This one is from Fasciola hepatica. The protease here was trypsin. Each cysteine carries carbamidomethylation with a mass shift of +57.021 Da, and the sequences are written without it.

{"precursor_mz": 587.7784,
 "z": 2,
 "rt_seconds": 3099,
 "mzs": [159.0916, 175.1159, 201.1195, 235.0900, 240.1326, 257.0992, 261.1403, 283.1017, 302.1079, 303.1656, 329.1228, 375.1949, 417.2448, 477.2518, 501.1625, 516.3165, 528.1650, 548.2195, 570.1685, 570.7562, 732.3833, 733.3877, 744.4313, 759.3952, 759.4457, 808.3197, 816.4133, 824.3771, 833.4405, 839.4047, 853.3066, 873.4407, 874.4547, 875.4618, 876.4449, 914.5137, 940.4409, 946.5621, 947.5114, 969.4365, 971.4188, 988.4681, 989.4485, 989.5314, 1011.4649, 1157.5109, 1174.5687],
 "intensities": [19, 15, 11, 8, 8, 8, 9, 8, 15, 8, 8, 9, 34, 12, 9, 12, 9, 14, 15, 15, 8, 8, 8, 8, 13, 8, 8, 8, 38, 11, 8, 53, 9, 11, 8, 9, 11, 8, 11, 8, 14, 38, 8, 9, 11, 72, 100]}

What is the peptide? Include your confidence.
WDNENVELR
Chance of being right: 99%

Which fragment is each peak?
159.0916 immonium W, 175.1159 y1, 302.1079 b2, 417.2448 y3, 516.3165 y4, 528.1650 b4-NH3, 759.3952 y6, 873.4407 y7, 988.4681 y8

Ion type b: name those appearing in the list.
b2.

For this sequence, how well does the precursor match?
The m/z should be 587.7780 in theory, so the error is +0.7 ppm.

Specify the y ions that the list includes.
y1, y3, y4, y6, y7 and y8.